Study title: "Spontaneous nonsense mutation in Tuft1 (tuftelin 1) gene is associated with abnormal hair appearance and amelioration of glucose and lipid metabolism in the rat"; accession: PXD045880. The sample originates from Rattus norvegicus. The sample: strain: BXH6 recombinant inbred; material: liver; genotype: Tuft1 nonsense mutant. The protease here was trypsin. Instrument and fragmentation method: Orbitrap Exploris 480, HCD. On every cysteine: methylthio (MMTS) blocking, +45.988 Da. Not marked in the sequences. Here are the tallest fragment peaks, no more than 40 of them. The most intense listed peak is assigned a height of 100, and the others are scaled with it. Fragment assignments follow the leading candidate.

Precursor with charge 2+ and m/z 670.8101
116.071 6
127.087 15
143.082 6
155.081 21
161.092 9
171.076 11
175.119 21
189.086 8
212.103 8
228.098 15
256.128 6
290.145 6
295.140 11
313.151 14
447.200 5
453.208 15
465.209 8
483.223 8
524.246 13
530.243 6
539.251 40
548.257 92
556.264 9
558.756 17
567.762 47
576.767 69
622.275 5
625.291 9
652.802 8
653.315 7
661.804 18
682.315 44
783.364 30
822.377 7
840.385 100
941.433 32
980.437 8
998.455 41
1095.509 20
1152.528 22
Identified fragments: int. GP-CO (127.087) | int. GP (155.081) | a2 (161.092) | b2-H2O (171.076) | y1 (175.119) | b2 (189.086) | int. GPG (212.103) | b3-H2O (228.098) | int. TGP (256.128) | y2 (290.145) | int. TGPG (313.151) | y3 (453.208) | b6-H2O (483.223) | y4 (524.246) | y11-H2O 2+ (539.251) | y11 2+ (548.257) | y12-H2O 2+ (567.762) | y12 2+ (576.767) | y5 (625.291) | prec-H2O 2+ (661.804) | y6 (682.315) | y7 (783.364) | y8-H2O (822.377) | y8 (840.385) | y9 (941.433) | y10-H2O (980.437) | y10 (998.455) | y11 (1095.509) | y12 (1152.528)
Proposed sequence: STGPGTGTGTAYDR [confident]
Formula: C54H85N17O23
Calculated monoisotopic mass: 1339.6004 Da
Error: +3.9 ppm
Explained intensity: 89%
Cleavages seen: 12 of 13
Precursor neutral mass: 1339.606 Da